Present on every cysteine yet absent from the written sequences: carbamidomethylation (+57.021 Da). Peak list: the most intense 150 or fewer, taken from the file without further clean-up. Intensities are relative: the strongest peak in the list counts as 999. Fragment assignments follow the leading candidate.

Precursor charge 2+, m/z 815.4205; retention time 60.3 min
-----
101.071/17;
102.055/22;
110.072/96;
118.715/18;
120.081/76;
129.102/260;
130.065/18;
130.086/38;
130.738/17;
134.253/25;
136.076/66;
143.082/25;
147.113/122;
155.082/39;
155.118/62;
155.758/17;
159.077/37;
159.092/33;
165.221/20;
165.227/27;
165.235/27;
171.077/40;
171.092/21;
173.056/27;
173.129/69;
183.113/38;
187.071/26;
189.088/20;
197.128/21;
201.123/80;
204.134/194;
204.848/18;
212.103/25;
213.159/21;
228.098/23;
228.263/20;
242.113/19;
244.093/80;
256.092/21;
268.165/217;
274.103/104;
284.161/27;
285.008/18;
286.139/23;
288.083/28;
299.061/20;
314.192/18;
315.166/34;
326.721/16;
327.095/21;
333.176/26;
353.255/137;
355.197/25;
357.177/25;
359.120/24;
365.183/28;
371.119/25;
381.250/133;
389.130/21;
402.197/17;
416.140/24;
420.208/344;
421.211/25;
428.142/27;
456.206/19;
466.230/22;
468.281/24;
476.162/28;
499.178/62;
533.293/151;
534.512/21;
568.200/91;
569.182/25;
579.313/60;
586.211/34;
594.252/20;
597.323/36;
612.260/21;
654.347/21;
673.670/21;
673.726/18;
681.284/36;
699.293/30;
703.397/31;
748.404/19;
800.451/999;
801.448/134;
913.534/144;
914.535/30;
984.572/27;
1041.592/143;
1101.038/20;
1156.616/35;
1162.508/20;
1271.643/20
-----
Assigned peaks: 102.055 (immonium E) | 129.102 (y1-H2O) | 130.086 (y1-NH3) | 147.113 (y1) | 155.082 (int PG) | 159.077 (int TG) | 171.077 (int ST-H2O) | 173.056 (int GD) | 173.129 (a2) | 183.113 (b2-H2O) | 187.071 (int EG) | 189.088 (int ST) | 201.123 (b2) | 204.134 (y2) | 244.093 (int DGA) | 256.092 (int TGD-H2O) | 268.165 (int LPG) | 274.103 (int TGD) | 284.161 (b3-H2O) | 288.083 (int GDD) | 315.166 (y3-H2O) | 333.176 (y3) | 357.177 (int DGAL) | 359.120 (int DDGA) | 381.250 (int LPGL) | 389.130 (int TGDD) | 402.197 (y4-H2O) | 420.208 (y4) | 421.211 (y4 13C) | 456.206 (b5-H2O) | 468.281 (int PGLIS) | 533.293 (y5) | 597.323 (int PGLISE) | 699.293 (b8-H2O) | 703.397 (y7) | 800.451 (y8) | 801.448 (y8 13C) | 913.534 (y9) | 914.535 (y9 13C) | 984.572 (y10) | 1041.592 (y11) | 1156.616 (y12) | 1271.643 (y13)
Proposed peptides:
1. LSTGDDGALPGLISEGK (very high)
PTMs: none
Elemental formula: C69H116N18O27
Monoisotopic mass: 1628.8257 Da
Precursor mass error: +0.4 ppm
Explained intensity: 71%
Backbone bonds with an ion: 13 of 16
From protein: Consortin (Cnst, Q8CBC4)
Protein positions: 420-436
Taxon: Mus musculus
Stretches of unproven order: L1-S2, T3-G4, G11-L12

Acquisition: Sample origin: Mus musculus. Experimental condition: fraction: SAX fraction pH 3. Digestion of the proteins employed trypsin. Frag. method: HCD.